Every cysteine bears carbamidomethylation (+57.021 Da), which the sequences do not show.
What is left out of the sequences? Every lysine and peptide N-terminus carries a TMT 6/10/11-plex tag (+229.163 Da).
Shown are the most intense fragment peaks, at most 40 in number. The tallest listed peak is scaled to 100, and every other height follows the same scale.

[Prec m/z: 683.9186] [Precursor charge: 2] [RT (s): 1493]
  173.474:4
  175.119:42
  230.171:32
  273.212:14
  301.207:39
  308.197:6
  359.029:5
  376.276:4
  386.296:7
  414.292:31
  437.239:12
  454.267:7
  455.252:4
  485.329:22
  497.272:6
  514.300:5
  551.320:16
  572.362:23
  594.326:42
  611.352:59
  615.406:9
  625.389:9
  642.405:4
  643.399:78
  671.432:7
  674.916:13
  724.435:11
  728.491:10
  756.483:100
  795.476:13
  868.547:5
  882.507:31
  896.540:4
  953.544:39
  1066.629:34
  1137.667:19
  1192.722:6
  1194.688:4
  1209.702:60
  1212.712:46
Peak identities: 175.119 -> y1 | 514.300 -> y4 | 611.352 -> y5 | 724.435 -> y6 | 795.476 -> y7 | 882.507 -> y8 | 953.544 -> y9 | 1066.629 -> y10 | 301.207 -> b1 | 414.292 -> b2 | 485.329 -> b3 | 572.362 -> b4 | 643.399 -> b5 | 756.483 -> b6 | 1192.722 -> b10 | 497.272 -> y4-NH3 | 594.326 -> y5-NH3 | 625.389 -> b5-H2O | 273.212 -> a1 | 386.296 -> a2 | 615.406 -> a5 | 728.491 -> a6 | 674.916 -> parent-H2O^2 | 308.197 -> internal IPP | 437.239 -> internal PPLE | 230.171 -> whole tag
Ranked matches:
- ALASAIPPLER - near certain
Chemical formula: C59[13C]4H108N15[15N]O17 | Calculated monoisotopic mass: 1365.8183 Da | Error: +3.2 ppm | Share of listed intensity explained: 79% | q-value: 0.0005 | Measured neutral mass: 1365.823 Da | Order not shown by the fragments: P8-E10

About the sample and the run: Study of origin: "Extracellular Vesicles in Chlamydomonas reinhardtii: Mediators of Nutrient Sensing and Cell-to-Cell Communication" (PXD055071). The sample was prepared from Chlamydomonas reinhardtii. The sample: material: extracellular vesicles from culture medium. The protein sample was treated with trypsin for digestion. These are HCD spectra acquired on Orbitrap Fusion.